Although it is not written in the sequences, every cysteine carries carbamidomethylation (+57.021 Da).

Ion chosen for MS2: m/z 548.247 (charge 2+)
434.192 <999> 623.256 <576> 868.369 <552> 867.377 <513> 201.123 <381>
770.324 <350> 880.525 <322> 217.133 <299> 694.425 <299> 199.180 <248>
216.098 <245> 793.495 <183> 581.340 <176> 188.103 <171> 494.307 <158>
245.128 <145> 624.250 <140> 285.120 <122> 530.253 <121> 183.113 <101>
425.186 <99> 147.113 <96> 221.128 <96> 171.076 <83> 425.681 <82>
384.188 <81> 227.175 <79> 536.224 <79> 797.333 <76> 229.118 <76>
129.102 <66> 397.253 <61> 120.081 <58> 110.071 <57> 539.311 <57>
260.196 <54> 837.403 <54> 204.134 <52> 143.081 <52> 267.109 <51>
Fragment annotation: 536.224 y4, 623.256 y5 +S, 770.324 y6 +F, 867.377 y7 +P, 434.192 y7++, 229.118 b2 +EV, 425.186 y7-H2O++, 425.681 y7-NH3++, 201.123 a2, 217.133 int(PF-CO), 245.128 int(PF), 120.081 immonium F
Proposed sequence: EVPFSNCSR
Confidence in the match: 0.99
PTMs: only the fixed ones; Formula: C45H70N14O16S; Matched intensity: 49%; Backbone bonds with an ion: 4 of 8

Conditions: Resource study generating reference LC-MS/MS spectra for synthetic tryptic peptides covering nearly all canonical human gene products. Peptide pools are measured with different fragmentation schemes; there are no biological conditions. Conditions of this sample: run type: standard. The peptide ions were fragmented by HCD. The sample consists of synthetic peptides.